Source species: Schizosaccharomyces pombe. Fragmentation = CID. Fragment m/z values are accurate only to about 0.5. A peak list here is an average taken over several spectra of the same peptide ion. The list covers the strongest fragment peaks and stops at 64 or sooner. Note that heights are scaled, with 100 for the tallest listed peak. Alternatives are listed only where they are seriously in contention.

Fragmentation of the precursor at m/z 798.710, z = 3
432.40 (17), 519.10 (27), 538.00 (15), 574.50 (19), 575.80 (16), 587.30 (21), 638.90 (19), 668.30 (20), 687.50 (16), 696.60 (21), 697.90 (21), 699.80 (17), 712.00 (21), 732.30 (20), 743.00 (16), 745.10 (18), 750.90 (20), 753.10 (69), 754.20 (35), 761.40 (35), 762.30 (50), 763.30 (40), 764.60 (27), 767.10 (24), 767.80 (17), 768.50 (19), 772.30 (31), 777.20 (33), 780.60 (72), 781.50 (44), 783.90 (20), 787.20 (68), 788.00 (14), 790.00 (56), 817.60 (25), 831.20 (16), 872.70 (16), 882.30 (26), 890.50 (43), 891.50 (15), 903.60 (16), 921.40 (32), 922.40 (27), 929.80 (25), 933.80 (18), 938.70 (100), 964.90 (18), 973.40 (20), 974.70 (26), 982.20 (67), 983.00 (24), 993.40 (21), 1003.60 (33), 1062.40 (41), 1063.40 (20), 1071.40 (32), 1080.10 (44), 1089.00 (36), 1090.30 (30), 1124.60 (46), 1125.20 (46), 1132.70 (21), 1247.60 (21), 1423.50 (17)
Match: DRPALM[+15.9949]DNAM[+15.9949]DELEELSTLAK
Match confidence: 99%
Modified residues: oxidation on M6 and oxidation on M10 | Cleavages seen: 13 of 20 | Source protein: Pre-mRNA-splicing factor ATP-dependent RNA helicase prp22 (prp22, O42643) | Protein positions: 127-147
Ion assignments: {"432.40": "y4", "519.10": "y5", "761.40": "y7", "890.50": "y8", "1003.60": "y9", "1132.70": "y10", "1247.60": "y11", "697.90": "y12²⁺", "921.40": "y16²⁺", "1062.40": "y19²⁺", "574.50": "b10²⁺", "696.60": "b12²⁺", "753.10": "b13²⁺", "817.60": "b14²⁺", "882.30": "b15²⁺", "938.70": "b16²⁺", "982.20": "b17²⁺", "1089.00": "b19²⁺", "1124.60": "b20²⁺", "687.50": "b12-H2O²⁺", "1080.10": "b19-H2O²⁺", "891.50": "y8 M+1"}